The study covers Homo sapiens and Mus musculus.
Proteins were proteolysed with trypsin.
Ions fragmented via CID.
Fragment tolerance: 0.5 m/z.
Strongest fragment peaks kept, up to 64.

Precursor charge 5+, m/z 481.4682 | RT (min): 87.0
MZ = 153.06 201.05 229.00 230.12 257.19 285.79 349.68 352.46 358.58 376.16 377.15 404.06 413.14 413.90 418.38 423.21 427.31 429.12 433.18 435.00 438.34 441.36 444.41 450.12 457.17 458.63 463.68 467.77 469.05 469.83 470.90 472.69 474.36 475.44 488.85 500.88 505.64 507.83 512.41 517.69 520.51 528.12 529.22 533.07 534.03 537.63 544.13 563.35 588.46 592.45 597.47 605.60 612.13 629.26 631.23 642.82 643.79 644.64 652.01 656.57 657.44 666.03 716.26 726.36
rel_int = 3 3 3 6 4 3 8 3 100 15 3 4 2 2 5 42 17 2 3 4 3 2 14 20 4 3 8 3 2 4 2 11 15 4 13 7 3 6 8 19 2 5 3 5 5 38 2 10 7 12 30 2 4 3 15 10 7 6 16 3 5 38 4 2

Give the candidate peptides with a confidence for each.
1. [TMT6plex]-INATSHVIQHPMFGAGHK[TMT6plex] | 99%

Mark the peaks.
[(376.16, "y1"), (377.15, "y1 13C"), (423.21, "y6++"), (427.31, "b6++"), (444.41, "b10+++"), (457.17, "b2"), (488.85, "y7++"), (517.69, "y12+++"), (537.63, "y8++"), (563.35, "y13+++ or b13-H2O+++"), (592.45, "y14+++"), (597.47, "b9++"), (629.26, "b4"), (631.23, "b16+++"), (666.03, "b10++")]